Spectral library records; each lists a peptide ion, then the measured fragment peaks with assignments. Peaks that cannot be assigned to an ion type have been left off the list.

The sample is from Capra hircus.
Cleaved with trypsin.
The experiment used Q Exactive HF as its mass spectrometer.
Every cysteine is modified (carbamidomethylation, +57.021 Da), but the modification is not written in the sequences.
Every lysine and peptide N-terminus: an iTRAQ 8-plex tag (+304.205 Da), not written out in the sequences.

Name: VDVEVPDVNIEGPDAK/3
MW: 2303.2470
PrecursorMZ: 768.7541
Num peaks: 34
102.055 7 immonium E
127.087 5 int(GP-CO)
155.081 4 int(GP)
185.092 12 int(PD-CO)
213.087 57 int(PD)
214.118 4 int(VN)
243.135 2 int(IE)
266.113 3 int(EGP-H2O)
270.108 8 int(GPD)
284.123 3 int(EGP)
312.155 15 int(VPD)
329.145 2 int(DVN)
367.719 8 y4^2+
376.282 3 a1
404.276 27 b1
426.199 27 int(PDVN)
451.315 29 y1
519.303 53 b2
522.351 31 y2
539.282 4 int(PDVNI)
590.379 3 a3
618.372 24 b3
637.379 13 y3
719.420 9 a4
734.431 17 y4
747.415 100 b4
791.453 24 y5
818.490 10 a5
846.483 72 b5
902.489 6 y6-H2O
920.499 12 y6
1058.565 22 b7
1157.631 4 b8
1271.676 8 b9
Probability correct: 98%

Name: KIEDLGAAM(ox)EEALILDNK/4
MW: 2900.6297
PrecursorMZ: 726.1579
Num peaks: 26
102.055 22 immonium E
199.181 9 int(LI-CO)
201.087 6 int(EA)
219.080 5 int(AM(ox))
227.176 6 int(LI)
277.085 10 int(M(ox)E)
305.208 17 tag ion
348.123 6 int(AM(ox)E)
369.258 11 b1^2+
425.800 11 b2^2+
451.316 25 y1
490.318 10 b3^2+
547.833 44 b4^2+
565.357 27 y2
604.376 26 b5^2+
632.887 44 b6^2+
668.404 91 b7^2+
680.385 35 y3
703.923 100 b8^2+
737.510 7 b1
777.440 41 b9^2+
793.470 33 y4
841.964 37 b10^2+
906.486 30 b11^2+
1094.665 8 b4
1406.836 6 b8
Probability correct: 99%